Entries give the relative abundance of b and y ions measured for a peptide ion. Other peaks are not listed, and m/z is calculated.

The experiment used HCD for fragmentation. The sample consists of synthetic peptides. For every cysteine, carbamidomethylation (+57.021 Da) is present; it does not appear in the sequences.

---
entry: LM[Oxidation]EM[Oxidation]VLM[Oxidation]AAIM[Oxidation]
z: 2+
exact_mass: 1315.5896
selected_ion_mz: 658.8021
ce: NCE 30
ms2:
  166.053: 100  # y1+
  261.127: 6  # b2+
  279.137: 61  # y2+
  350.174: 7  # y3+
  390.169: 4  # b3+
  421.212: 4  # y4+
  537.205: 6  # b4+
  568.247: 5  # y5+
  636.273: 14  # b5+
  681.331: 3  # y6+
  749.357: 14  # b6+
  896.393: 14  # b7+
  967.430: 17  # b8+
  1038.467: 19  # b9+

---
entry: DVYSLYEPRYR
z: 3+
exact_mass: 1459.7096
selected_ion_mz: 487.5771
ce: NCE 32
ms2:
  175.119: 5  # y1+
  215.103: 8  # b2+
  296.172: 17  # y4++
  338.182: 1  # y2+
  442.225: 9  # y6++
  498.767: 13  # y7++
  542.283: 50  # y8++
  591.336: 8  # y4+
  623.814: 100  # y9++
  720.379: 2  # y5+
  883.442: 3  # y6+

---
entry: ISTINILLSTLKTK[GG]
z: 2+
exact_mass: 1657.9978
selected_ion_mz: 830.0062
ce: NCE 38
ms2:
  201.123: 14  # b2+
  261.156: 64  # y1+
  302.171: 33  # b3+
  362.203: 86  # y2+
  415.255: 26  # b4+
  490.298: 100  # y3+
  529.298: 32  # b5+
  603.382: 36  # y4+
  642.382: 26  # b6+
  704.430: 30  # y5+
  755.466: 11  # b7+
  791.462: 79  # y6+
  904.546: 69  # y7+
  1017.630: 64  # y8+
  1130.714: 18  # y9+
  1244.757: 28  # y10+

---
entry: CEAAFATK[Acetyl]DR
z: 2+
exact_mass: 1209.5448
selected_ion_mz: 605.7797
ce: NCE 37
ms2:
  175.119: 35  # y1+
  290.081: 72  # b2+
  290.146: 9  # y2+
  361.118: 73  # b3+
  432.155: 10  # b4+
  460.251: 10  # y3+
  561.299: 32  # y4+
  632.336: 65  # y5+
  779.405: 81  # y6+
  850.442: 60  # y7+
  921.479: 100  # y8+
  1050.521: 11  # y9+

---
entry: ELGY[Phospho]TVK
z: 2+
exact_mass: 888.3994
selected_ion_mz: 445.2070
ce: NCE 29
ms2:
  147.113: 15  # y1+
  243.134: 2  # b2+
  246.181: 7  # y2+
  324.144: 12  # y5++
  347.229: 17  # y3+
  380.686: 6  # y6++
  590.259: 9  # y4+
  647.280: 100  # y5+
  760.364: 4  # y6+

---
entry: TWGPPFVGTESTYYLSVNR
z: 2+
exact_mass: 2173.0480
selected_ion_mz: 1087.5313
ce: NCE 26
ms2:
  175.119: 1  # y1+
  288.134: 3  # b2+
  289.162: 5  # y2+
  345.156: 2  # b3+
  388.230: 3  # y3+
  442.208: 1  # b4+
  475.262: 9  # y4+
  588.346: 6  # y5+
  686.330: 4  # b6+
  751.410: 7  # y6+
  785.398: 15  # b7+
  866.931: 5  # y15++
  914.473: 6  # y7+
  915.457: 100  # y16++
  943.968: 69  # y17++
  1015.521: 4  # y8+
  1037.007: 5  # y18++
  1072.510: 1  # b10+
  1102.553: 12  # y9+
  1231.595: 9  # y10+
  1332.643: 7  # y11+
  1389.664: 47  # y12+
  1488.733: 13  # y13+
  1635.801: 2  # y14+
  1732.854: 7  # y15+
  1886.928: 1  # y17+